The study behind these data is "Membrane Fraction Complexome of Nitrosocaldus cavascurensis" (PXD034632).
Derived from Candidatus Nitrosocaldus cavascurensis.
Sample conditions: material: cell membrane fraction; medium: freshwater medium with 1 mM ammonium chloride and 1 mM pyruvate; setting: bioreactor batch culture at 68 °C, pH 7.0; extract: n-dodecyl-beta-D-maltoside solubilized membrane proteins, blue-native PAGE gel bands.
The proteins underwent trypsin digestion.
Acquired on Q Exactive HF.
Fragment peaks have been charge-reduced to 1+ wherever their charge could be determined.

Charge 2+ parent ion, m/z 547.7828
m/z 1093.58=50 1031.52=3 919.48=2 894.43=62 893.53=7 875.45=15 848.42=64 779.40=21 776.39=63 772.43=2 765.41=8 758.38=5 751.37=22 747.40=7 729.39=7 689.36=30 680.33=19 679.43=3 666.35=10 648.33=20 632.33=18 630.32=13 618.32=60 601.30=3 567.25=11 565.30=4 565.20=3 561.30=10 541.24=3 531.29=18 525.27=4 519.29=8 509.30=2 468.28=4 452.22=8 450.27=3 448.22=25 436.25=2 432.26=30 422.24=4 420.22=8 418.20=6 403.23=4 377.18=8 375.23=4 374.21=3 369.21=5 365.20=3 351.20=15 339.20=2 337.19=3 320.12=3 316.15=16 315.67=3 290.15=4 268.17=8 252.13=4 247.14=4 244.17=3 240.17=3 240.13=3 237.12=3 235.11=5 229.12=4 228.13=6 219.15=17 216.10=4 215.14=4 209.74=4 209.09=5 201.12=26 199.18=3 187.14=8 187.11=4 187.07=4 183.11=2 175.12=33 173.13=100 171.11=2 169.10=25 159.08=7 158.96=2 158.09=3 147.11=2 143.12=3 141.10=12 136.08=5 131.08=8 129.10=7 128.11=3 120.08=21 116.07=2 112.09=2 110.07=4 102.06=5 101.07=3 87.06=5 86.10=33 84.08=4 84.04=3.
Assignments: y1 +R at 175.12, y2 +D at 290.15, y3 +Q at 418.20, y4 +I at 531.29, y5 +T at 632.33, y6 +F at 779.40, y7 +D at 894.43, b2 +SI at 201.12, b3 +D at 316.15, y1-NH3 at 158.09, b2-H2O at 183.11, a2 at 173.13, imm. Q-NH3 at 84.04, imm. L/I at 86.10, imm. Q at 101.07, imm. R-NH3 at 112.09, imm. F at 120.08
Leading candidate: SIDFTIQDR
Reliability: fairly confident
Theoretical neutral mass: 1093.5404 Da
Precursor error: +9.7 ppm
Intensity explained: 32%
Bond coverage: 7 of 8
Termini: one end was not made by the enzyme